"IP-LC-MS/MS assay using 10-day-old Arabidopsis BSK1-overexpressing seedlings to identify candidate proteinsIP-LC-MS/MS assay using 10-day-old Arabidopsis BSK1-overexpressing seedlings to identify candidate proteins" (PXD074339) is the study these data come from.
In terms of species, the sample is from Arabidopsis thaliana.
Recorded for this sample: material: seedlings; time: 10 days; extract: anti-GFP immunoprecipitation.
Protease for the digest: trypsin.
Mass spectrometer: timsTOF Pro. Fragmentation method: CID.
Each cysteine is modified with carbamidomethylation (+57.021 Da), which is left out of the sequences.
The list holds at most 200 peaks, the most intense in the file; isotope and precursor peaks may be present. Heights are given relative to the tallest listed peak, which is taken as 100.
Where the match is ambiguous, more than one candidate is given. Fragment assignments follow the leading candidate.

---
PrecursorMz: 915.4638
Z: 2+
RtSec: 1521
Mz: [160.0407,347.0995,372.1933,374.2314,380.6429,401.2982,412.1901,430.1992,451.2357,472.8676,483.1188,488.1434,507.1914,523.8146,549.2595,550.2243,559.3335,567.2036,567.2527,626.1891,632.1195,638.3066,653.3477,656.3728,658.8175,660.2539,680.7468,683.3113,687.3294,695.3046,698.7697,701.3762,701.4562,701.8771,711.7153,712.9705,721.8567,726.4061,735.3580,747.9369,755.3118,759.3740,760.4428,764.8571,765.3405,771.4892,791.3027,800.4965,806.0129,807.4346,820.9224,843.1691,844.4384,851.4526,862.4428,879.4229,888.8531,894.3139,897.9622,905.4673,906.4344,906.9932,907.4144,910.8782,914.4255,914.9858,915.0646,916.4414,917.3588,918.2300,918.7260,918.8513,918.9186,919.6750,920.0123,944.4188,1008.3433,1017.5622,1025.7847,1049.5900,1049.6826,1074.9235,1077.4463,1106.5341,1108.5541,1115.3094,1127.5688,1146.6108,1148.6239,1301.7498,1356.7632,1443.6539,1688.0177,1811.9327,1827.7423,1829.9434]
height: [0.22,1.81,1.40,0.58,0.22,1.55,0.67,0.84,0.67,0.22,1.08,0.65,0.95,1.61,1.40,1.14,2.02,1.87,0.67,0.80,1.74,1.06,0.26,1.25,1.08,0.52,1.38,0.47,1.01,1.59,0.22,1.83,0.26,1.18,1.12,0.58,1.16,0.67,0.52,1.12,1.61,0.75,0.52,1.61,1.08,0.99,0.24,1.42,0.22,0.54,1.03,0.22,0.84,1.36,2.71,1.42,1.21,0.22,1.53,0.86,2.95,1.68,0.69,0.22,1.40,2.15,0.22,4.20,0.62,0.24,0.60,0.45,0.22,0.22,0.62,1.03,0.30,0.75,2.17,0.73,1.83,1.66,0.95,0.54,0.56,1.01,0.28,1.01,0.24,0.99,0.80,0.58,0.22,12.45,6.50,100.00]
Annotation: 771.49 (y6) | 1049.59 (y8 +YD) | 1148.62 (y9 +V) | 807.43 (y13++) | 430.20 (b4) | 567.25 (b5 +H) | 944.42 (b8 +DVY) | 412.19 (b4-H2O) | 550.22 (b5-NH3)
ID: ESNVHDVYDKNQILR (uncertain, 60%); another sequence or form (uncertain, 40%)
Measured neutral mass: 1828.913 Da